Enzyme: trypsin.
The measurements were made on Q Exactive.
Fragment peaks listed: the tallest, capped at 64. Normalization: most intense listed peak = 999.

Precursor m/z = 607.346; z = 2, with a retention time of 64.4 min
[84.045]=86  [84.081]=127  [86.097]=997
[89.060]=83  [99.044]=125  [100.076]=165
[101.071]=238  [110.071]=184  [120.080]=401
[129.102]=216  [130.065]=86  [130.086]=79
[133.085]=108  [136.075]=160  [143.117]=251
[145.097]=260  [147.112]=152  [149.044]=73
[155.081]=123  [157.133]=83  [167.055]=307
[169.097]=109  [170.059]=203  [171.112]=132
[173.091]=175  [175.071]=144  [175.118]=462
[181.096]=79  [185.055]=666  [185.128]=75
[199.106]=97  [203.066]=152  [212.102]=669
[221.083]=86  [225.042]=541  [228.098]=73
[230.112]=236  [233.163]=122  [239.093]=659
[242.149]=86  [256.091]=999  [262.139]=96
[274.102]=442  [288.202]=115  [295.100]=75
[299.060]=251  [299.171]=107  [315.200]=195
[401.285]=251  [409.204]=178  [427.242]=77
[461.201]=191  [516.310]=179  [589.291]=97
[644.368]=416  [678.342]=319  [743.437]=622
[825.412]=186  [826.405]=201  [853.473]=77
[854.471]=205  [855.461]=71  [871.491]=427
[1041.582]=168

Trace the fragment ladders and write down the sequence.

The precursor m/z of 607.346 at charge 2+ translates to a neutral mass of 1212.677 Da.

y-ion ladder, read starting at the C-terminus, from H2O plus a proton (19.018):
y1 175.118: +156.100 = R
y2 288.202: +113.084 = L/I
y3 401.285: +113.083 = L/I
y4 516.310: +115.025 = D
y5 644.368: +128.058 = Q
y6 743.437: +99.069 = V
y7 871.491: +128.054 = Q
The gap from the last y ion to the whole peptide (MH+) is 342.19, which corresponds to a mass that would fit R + W

b series read N-terminus first; origin at a proton (1.007):
b2 173.091: +172.084 = a mass that would fit A + T
b3 230.112: +57.021 = G

Joining the ladders at b 230.112 and y 871.491: 113.09 = L/I

Partial sequence: {172.084}GLQVQDLLR. Any L could be I.

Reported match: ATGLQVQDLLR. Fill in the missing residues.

AT accounts for the 172.084 gap (calc. 172.085).
The peptide's calculated mass is 1212.683 Da.

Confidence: 0.99
Fragment annotation:
- immonium L/I, 86.097
- b3-H2O, 212.102
- y6, 743.437
- y1, 175.118
- y7, 871.491
- y5, 644.368
- a2, 145.097
- y3, 401.285
- immonium Q, 101.071
- b3, 230.112
- y7-NH3, 854.471
- y4, 516.310
- b2, 173.091
- b2-H2O, 155.081
- y2, 288.202
- int GLQ, 299.171
- immonium Q-NH3, 84.045
- y7-H2O^2, 427.242